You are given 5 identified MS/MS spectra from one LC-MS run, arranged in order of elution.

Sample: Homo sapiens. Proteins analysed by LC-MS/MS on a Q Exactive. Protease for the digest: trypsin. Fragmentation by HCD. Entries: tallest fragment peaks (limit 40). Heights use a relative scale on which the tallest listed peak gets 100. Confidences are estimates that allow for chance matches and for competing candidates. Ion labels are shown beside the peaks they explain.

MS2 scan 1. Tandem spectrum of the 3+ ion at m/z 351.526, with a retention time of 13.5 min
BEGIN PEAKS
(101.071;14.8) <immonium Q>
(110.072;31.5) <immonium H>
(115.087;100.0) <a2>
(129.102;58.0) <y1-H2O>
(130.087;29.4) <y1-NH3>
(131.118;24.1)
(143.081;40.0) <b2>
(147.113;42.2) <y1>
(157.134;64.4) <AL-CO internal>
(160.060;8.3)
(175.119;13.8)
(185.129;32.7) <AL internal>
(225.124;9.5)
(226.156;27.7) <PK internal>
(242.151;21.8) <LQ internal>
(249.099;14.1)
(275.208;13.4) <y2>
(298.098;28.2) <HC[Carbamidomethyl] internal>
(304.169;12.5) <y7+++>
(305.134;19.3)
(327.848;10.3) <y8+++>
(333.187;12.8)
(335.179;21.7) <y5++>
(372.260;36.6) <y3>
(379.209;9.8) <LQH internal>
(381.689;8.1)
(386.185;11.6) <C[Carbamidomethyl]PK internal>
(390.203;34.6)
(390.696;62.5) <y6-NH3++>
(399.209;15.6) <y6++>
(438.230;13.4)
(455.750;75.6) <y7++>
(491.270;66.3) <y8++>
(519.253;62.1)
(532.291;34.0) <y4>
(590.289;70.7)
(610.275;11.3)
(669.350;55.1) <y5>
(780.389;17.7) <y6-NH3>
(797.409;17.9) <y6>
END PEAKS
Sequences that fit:
1. AALQHC[Carbamidomethyl]PKK (99%)
Explained intensity: 76%
Protein match: Alanine--glyoxylate aminotransferase (AGXT, P21549)

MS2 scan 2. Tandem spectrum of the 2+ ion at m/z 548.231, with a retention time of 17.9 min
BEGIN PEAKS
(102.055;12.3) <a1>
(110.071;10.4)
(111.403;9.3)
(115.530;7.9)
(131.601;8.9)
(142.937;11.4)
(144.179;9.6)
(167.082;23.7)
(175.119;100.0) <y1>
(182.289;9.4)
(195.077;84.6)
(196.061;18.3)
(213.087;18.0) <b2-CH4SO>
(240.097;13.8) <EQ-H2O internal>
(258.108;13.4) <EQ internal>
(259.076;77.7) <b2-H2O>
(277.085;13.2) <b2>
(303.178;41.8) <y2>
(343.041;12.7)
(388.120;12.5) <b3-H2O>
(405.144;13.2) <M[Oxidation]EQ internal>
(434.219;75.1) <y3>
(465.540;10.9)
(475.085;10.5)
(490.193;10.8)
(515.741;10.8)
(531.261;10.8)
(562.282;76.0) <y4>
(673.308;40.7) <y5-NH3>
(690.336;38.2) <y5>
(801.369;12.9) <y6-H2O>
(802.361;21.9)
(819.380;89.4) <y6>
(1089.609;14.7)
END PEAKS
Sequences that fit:
1. EM[Oxidation]EQQMQR (99%)
Explained intensity: 69%
Protein match: Carnitine O-palmitoyltransferase 1, liver isoform (CPT1A, P50416)

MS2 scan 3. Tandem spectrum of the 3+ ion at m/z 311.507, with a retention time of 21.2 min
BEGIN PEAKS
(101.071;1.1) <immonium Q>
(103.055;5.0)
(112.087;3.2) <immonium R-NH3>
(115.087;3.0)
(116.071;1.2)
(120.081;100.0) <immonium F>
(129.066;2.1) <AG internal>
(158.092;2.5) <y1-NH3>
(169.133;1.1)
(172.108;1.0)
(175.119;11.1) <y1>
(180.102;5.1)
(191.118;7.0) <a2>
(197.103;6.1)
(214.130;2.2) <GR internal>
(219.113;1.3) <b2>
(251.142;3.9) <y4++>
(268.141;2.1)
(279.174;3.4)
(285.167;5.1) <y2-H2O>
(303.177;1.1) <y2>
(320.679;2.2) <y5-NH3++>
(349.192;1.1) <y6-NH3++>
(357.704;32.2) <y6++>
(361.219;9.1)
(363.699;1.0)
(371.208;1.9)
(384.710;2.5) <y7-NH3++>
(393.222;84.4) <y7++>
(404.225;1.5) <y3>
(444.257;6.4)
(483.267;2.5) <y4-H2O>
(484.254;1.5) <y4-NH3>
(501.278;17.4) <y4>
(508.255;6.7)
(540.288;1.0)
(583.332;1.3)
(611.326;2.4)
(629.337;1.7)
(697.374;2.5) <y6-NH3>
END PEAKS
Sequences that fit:
1. FAGRPTQR (99%)
Explained intensity: 83%
Protein match: Dimethylglycine dehydrogenase, mitochondrial (DMGDH, Q9UI17)

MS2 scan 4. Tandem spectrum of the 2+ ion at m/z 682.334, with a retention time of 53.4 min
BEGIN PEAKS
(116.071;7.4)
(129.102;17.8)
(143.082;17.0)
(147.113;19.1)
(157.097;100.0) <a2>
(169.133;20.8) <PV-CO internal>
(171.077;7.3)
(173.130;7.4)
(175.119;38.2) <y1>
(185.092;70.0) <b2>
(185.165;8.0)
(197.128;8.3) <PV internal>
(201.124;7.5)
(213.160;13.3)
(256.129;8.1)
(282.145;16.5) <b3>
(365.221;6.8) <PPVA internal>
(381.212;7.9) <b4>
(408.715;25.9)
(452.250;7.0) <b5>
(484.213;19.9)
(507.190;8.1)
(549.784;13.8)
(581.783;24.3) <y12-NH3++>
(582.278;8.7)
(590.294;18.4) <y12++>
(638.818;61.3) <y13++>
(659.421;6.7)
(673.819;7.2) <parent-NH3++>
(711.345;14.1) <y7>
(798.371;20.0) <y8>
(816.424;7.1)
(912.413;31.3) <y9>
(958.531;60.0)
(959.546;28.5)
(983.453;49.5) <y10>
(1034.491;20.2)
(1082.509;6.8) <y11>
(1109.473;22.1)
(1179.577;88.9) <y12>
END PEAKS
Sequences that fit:
1. SPPVANSGSTGFSR (99%)
Explained intensity: 64%
Protein match: Pleckstrin homology domain-containing family A member 4 (PLEKHA4, Q9H4M7)

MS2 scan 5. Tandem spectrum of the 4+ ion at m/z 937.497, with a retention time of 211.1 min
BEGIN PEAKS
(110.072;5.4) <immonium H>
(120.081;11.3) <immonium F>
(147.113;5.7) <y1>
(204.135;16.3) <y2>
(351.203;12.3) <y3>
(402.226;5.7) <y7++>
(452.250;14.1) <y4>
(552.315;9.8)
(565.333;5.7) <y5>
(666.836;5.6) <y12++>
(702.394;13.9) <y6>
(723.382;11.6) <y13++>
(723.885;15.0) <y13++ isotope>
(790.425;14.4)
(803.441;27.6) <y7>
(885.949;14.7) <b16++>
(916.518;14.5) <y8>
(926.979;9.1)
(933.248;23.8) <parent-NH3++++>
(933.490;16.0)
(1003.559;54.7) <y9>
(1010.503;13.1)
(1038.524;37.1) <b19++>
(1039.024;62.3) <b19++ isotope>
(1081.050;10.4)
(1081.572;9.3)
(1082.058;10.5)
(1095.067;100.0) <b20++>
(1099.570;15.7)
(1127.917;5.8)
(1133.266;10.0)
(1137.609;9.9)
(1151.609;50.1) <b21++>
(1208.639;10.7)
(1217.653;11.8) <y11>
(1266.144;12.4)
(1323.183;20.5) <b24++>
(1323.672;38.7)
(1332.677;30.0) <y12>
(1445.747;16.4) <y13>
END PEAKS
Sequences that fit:
1. ELVSRQVSDDLTERAATFGLILDDVSLTHLTFGK (90%)
Explained intensity: 75%
Protein match: Prohibitin 1 (PHB1, P35232)